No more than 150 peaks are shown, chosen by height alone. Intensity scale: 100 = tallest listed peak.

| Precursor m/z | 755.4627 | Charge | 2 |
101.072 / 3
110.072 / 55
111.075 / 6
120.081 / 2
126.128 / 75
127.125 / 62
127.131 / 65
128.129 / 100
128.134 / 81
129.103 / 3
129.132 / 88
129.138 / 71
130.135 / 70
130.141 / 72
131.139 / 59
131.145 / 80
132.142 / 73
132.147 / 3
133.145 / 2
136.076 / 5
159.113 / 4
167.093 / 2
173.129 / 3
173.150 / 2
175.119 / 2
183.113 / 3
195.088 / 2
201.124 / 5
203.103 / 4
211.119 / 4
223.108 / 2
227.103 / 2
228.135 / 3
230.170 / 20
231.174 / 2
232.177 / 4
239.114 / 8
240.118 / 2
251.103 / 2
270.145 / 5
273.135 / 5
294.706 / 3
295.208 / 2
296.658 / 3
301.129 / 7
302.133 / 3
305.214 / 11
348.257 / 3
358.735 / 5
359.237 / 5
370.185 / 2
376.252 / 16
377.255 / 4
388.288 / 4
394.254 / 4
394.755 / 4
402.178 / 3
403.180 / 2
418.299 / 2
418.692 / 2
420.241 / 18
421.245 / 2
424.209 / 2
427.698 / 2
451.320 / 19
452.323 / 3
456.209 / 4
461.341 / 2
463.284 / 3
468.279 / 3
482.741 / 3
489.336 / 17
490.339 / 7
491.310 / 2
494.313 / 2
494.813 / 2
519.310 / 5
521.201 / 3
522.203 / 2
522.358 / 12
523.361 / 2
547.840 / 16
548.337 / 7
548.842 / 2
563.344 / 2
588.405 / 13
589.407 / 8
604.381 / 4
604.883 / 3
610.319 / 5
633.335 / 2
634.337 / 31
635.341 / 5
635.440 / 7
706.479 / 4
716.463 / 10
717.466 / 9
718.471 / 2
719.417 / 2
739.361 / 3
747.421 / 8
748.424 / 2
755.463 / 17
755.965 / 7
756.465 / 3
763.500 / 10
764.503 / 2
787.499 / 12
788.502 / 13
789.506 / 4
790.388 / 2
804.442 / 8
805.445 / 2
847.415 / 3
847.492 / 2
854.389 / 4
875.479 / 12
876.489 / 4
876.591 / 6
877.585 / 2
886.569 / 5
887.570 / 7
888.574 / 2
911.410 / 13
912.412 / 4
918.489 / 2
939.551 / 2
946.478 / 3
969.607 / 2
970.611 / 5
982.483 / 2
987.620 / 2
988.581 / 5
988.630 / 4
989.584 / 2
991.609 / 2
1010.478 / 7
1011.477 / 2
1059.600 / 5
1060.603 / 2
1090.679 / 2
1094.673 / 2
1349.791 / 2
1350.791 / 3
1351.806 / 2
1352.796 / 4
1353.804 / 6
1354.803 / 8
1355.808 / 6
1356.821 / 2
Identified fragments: y(1) = 451.320, y(2) = 522.358, y(3) = 635.440, y(4) = 706.479, y(5) = 763.500, y(6) = 876.591, y(7) = 991.609, y(8) = 1090.679, b(1) = 420.241, b(2) = 519.310, b(3) = 634.337, b(4) = 747.421, b(5) = 804.442, b(6) = 875.479, b(8) = 1059.600, a(2) = 491.310, p(2+) = 755.463, cleaved tag = 305.214, reporter ion = 126.128, reporter ion = 127.125, reporter ion = 127.131, reporter ion = 128.129, reporter ion = 128.134, reporter ion = 129.132, reporter ion = 129.138, reporter ion = 130.135, reporter ion = 130.141, reporter ion = 131.139, reporter ion = 131.145, reporter ion = 132.142, reporter ion = 132.147, reporter ion = 133.145, b(1) 13C = 421.245, y(1) 13C = 452.323, y(2) 13C = 523.361, b(3) 13C = 635.341, b(4) 13C = 748.424, p(2+) 13C = 755.965, p(2+) 13C2 = 756.465, y(5) 13C = 764.503, b(5) 13C = 805.445, b(6) 13C = 876.489, b(8) 13C = 1060.603
Candidate: (+304.21)-DVDIGALAK(+304.21), almost certain, 99%
Modified residues: a TMTpro tag on the N-terminus and a TMTpro tag on K9; Elemental formula: C55[13C]14H118N12[15N]4O20; Theoretical neutral mass: 1508.9059 Da; Bond coverage: 8 of 8; Order taken from the database: none

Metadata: Species of origin: Arabidopsis thaliana. Recorded for this sample: material: seedlings; medium: MS solid medium. Peptides were generated by digestion with trypsin. Acquisition: HCD on Q Exactive HF.